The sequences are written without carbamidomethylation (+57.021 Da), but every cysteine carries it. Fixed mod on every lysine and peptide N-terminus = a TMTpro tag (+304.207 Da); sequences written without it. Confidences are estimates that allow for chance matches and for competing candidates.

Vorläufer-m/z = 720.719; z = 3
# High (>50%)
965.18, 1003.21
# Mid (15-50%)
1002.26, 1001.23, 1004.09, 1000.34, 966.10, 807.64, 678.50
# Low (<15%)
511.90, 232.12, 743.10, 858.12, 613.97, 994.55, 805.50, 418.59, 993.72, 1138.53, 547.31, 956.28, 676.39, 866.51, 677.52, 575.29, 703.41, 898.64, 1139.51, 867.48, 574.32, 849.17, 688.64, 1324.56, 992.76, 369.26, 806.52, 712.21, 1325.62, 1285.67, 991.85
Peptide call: KVGEGFEEETVDGR - 0.99
Molecular formula: C81[13C]14H152N20[15N]4O32
Calculated monoisotopic mass: 2159.1356 Da
Share of listed intensity explained: 45%
Bonds covered: 10 of 13
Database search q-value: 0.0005
Measured neutral mass: 2159.135 Da
Residues the ladder does not order: G3-E4, G5-F6, V11-D12
Labelled peaks:
232.12	y2
547.31	y5
676.39	y6
805.50	y7
1138.53	y10
1324.56	y12
712.21	y13^2+
369.26	b1^2+
511.90	b4^2+
613.97	b6^2+
678.50	b7^2+
743.10	b8^2+
807.64	b9^2+
858.12	b10^2+
965.18	b12^2+
993.72	b13^2+
703.41	y13-H2O^2+
849.17	b10-H2O^2+
898.64	b11-H2O^2+
806.52	y7 isotope
1139.51	y10 isotope
1325.62	y12 isotope

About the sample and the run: The sample was obtained from Homo sapiens. Conditions of this sample: material: retina (macular punch inferior to fovea); mixed in multiplex: post-mortem interval 12 h and 18 h, 7 donors; fraction: high pH fraction 21% acetonitrile. Digestion: trypsin. Tandem mass spectra were obtained on Orbitrap Eclipse by means of CID fragmentation. Low-resolution MS/MS; allow 0.5 m/z on fragment masses.